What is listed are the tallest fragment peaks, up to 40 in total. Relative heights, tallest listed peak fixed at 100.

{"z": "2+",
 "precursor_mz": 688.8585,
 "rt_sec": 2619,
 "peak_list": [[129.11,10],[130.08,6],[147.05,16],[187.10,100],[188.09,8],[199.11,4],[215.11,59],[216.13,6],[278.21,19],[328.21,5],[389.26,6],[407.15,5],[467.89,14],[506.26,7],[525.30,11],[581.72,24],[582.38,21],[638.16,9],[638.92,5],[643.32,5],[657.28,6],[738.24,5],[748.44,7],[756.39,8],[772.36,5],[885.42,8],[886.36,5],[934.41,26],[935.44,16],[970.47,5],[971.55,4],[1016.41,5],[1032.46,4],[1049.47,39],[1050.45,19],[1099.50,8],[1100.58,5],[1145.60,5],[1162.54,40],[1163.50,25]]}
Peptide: TLLDGENKVEMK (confident)
Modified residues: none; Chemical formula: C58H101N15O21S; Mass error: +0.5 ppm; Intensity explained: 83%; Bond coverage: 9 of 11; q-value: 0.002; Precursor neutral mass: 1375.702 Da; Termini: one end was not made by the enzyme; Order not fixed by the main ion series: G5-E6, N7-K8
Assignments: a2 (187.10), b2 (215.11), y10 (1162.54), y9 (1049.47), y8 (934.41), y10 13C (1163.50), y10^2 (581.72), y2 (278.21), y9 13C (1050.45), y1 (147.05), y8 13C (935.44), y8^2 (467.89), y9^2 (525.30), y1-H2O (129.11), y11^2 (638.16), b10 (1099.50), y6 (748.44), y4 (506.26), y3-H2O (389.26), y3 (407.15), b10 13C (1100.58), b9 (970.47), y10-NH3 (1145.60), b3 (328.21), y9-NH3 (1032.46)

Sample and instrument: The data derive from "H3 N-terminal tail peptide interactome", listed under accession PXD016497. Taxon: Xenopus laevis. Recorded for this sample: material: egg extract; extract: biotinylated H3.3 N-terminal tail peptide pull-down, streptavidin beads. Enzyme used for proteolysis: trypsin. Instrument used: Orbitrap Fusion. Fragmentation used: HCD. Fragments were measured at unit resolution, so match them within 0.5 m/z.